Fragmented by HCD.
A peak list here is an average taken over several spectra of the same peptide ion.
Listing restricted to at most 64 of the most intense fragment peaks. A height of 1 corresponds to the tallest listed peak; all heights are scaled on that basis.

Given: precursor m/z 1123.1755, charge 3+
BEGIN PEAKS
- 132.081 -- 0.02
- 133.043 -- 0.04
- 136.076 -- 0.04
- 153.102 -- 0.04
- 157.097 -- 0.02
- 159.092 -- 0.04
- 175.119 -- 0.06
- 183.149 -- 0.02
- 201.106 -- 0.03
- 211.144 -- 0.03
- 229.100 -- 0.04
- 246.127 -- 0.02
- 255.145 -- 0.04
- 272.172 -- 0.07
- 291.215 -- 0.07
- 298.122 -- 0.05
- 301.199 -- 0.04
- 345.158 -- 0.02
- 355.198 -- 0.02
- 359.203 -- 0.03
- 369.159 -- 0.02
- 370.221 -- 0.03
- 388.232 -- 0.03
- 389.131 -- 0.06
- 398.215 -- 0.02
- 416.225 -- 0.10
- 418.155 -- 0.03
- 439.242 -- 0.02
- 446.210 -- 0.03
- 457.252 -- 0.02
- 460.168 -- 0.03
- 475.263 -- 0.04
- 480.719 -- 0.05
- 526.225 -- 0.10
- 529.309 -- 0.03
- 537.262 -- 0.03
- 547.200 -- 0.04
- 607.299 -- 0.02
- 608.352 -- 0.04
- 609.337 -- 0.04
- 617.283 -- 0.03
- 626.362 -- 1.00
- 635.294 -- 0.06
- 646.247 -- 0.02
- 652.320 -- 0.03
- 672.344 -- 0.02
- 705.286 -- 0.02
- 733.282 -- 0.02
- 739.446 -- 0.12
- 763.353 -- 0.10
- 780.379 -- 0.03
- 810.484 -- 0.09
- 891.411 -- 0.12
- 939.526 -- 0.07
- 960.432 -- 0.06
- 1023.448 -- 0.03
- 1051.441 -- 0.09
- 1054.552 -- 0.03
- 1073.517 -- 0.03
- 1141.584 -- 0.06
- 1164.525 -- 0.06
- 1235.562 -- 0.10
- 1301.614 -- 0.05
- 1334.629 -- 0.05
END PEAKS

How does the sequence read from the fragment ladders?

The 3+ precursor at m/z 1123.1755 corresponds to a neutral mass of 3366.505 Da.

The y ladder begins at 19.018 (water plus a proton) and is read from the C-terminus:
y1 175.119: +156.101 = R
y2 272.172: +97.053 = P
y3 359.203: +87.031 = S
y4 416.225: +57.022 = G
y5 529.309: +113.084 = L/I
y6 626.362: +97.053 = P
y7 739.446: +113.084 = L/I
y8 810.484: +71.038 = A
y9 939.526: +129.042 = E
y10 1054.552: +115.026 = D
y11 1141.584: +87.032 = S
y? 1301.614: +160.030 = perhaps C + G (order unknown)
What remains between the final y ion and the whole peptide (MH+)? 2065.90 = residues left unassigned

From a start of one proton (1.007), the b ions read from the N-terminal end:
b? 301.199: +300.192 = perhaps R, or G + V, after taking off the terminal +144.10 (order unknown)
b? 388.232: +87.033 = S
b? 475.263: +87.031 = S
b? 635.294: +160.031 = perhaps C + G (order unknown)
b? 763.353: +128.059 = Q
b? 891.411: +128.058 = Q
b? 1051.441: +160.030 = perhaps C + G (order unknown)
b? 1164.525: +113.084 = L/I
b? 1235.562: +71.037 = A
b? 1334.629: +99.067 = V

Given the precursor mass, the b ion at 1334.629 and the y ion at 1301.614 break bonds that are 732.28 apart: residues left unassigned

Partial sequence: {300.192}SS{160.031}QQ{160.030}LAV{732.28}{160.030}SDEALPLGSPR. I and L are not distinguished.

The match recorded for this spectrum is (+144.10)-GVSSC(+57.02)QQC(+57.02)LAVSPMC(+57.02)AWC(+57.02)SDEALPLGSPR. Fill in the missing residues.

Gap 300.192 -> (+144.10)-GV (300.192)
Gap 160.031 -> C(+57.02) (160.031)
Gap 160.030 -> C(+57.02) (160.031)
Gap 732.28 -> SPMC(+57.02)AW (732.272)
Gap 160.030 -> C(+57.02) (160.031)
Whole peptide: calculated 3366.505 Da, measured 3366.505.

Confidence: 99%
Explained peaks:
626.362,y6
739.446,y7
891.411,b7
416.225,y4
763.353,b6
1235.562,b10
1051.441,b8
810.484,y8
272.172,y2
939.526,y9
1164.525,b9
635.294,b5
175.119,y1
1141.584,y11
389.131,internal-PMC(+57.02)
1301.614,y12
1334.629,b11
133.043,immonium C(cam)
159.092,immonium W
609.337,y6-NH3
255.145,y2-NH3
608.352,y6-H2O
475.263,b4
301.199,b2
229.100,internal-PM
359.203,y3
1054.552,y10
460.168,internal-PMC(+57.02)A
617.283,b5-H2O
201.106,internal-PM-CO
418.155,internal-C(+57.02)AW
1023.448,a8
388.232,b3
529.309,y5
211.144,internal-LP
457.252,b4-H2O
183.149,internal-LP-CO
607.299,a5
398.215,y4-H2O
646.247,internal-PMC(+57.02)AW
355.198,internal-AVSP
345.158,internal-C(+57.02)LA